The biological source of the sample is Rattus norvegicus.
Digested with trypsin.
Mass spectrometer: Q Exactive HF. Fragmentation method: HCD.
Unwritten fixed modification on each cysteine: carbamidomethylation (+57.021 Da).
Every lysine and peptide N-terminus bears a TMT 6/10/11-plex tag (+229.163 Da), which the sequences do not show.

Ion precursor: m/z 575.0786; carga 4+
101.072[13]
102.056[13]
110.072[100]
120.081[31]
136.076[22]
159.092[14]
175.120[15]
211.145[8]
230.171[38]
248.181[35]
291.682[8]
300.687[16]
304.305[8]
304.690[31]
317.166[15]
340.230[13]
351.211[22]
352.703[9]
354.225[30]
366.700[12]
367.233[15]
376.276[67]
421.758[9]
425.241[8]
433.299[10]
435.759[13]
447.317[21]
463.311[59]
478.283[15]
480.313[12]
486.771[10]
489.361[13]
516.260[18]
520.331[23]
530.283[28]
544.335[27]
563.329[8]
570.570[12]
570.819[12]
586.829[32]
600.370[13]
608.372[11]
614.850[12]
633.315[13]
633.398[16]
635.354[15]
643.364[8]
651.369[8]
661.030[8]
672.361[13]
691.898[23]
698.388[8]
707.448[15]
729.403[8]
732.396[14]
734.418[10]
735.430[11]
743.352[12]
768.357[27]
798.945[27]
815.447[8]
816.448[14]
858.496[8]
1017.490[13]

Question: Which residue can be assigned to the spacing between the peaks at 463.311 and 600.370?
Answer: The match is histidine (H): gap 137.059, residue mass 137.059.

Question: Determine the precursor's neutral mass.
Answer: 2296.285 Da, calculated as (m/z − 1.00728) × 4.

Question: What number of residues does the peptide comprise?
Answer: It contains 16 residues.

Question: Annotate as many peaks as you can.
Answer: 102.056 Imm-E, 110.072 Imm-H, 230.171 whole tag, 291.682 y3-H2O^2+, 300.687 y3^2+, 351.211 y4^2+, 376.276 y1, 425.241 internal-PLVD, 463.311 y2, 486.771 b6^2+, 530.283 b7^2+, 563.329 y8^2+, 570.570 p-H2O^4+, 570.819 p-NH3^4+, 586.829 b8^2+, 600.370 y3, 635.354 b9^2+, 691.898 b10^2+, 798.945 b12^2+, 816.448 y5

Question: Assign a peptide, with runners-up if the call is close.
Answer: RETNLESLPLVDTHSK
Confidence: 99%

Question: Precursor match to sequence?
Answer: That is an error of +2.6 ppm, since the calculated m/z is 575.0771.

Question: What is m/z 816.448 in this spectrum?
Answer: m/z 816.448 is identified as y5, representing the last 5 residues (DTHSK), charge 1+.

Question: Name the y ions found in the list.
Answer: y1, y2, y3, y4, y5 and y8.